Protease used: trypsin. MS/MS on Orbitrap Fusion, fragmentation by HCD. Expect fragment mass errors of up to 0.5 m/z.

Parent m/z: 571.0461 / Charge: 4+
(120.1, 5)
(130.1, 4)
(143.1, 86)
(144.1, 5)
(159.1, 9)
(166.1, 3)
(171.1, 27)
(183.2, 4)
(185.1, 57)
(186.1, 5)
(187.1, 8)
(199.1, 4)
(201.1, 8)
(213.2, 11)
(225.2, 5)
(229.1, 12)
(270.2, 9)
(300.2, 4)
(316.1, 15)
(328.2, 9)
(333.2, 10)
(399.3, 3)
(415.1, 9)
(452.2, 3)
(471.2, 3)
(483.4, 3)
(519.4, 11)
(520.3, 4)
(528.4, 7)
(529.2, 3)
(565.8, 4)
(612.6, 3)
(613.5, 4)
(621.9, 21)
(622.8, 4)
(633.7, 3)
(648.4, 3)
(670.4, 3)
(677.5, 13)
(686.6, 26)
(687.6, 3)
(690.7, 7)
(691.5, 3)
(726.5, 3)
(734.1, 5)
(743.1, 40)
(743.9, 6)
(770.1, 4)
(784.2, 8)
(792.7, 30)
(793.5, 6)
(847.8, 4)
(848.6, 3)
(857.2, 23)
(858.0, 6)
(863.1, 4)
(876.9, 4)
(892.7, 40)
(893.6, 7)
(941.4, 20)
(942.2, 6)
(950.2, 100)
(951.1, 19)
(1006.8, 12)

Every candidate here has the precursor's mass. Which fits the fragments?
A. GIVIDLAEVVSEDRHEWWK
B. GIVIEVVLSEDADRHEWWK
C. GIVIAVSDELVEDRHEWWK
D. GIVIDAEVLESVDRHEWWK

D.

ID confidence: 0.99
Assigned peaks:
333.2,y2+ +WK
519.4,y3+ +W
648.4,y4+ +E
941.4,y6+ +RH
471.2,y6++
621.9,y9++ +SVD
415.1,y9+++
686.6,y10++ +E
743.1,y11++ +L
792.7,y12++ +V
857.2,y13++ +E
892.7,y14++ +A
950.2,y15++ +D
1006.8,y16++ +I
171.1,b2+ +GI
270.2,b3+ +V
130.1,y1-NH3+
316.1,y2-NH3+
677.5,y10-H2O++
143.1,a2+
159.1,Imm-W
942.2,y6+ M+1